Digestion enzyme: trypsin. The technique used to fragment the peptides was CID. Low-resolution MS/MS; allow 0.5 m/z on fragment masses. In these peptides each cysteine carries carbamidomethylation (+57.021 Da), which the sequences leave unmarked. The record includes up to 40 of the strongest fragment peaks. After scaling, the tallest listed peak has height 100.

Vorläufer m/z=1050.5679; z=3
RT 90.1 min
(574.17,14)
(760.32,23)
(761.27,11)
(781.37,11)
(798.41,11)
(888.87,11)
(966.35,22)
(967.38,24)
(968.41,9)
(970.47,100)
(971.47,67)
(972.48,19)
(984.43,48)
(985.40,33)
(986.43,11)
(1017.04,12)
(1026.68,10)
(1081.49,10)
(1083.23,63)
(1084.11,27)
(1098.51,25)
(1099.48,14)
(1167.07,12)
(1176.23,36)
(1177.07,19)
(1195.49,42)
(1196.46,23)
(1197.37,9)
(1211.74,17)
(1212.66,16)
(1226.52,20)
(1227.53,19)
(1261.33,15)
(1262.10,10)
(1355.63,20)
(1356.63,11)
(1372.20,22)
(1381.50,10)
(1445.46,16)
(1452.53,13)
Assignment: LNSLTVVAGEPAELQASIEGAQPISVQWLK at M+1
Match probability: 0.85
Lower-ranked matches: something else (prob. 0.15)
PTMs: none
Theoretical neutral mass: 3147.6816 Da
Intensity explained: 78%
Cleavages seen: 12 of 29
Fragment assignments:
y4: 574.17
y6: 760.32
y6 M+1: 761.27
b8-NH3: 781.37
b8: 798.41
b10-H2O: 966.35
b10-NH3: 967.38
b10-NH3 M+1: 968.41
y8: 970.47
y8 M+1: 971.47
b10: 984.43
b10 M+1: 985.40
b21-H2O^2: 1017.04
b11: 1081.49
y20^2: 1083.23
y9: 1098.51
y9 M+1: 1099.48
y22-H2O^2: 1167.07
y22^2: 1176.23
b24^2: 1195.49
y23^2: 1211.74
y11: 1226.52
y11 M+1: 1227.53
y24^2: 1261.33
y12: 1355.63
y12 M+1: 1356.63
b28^2: 1445.46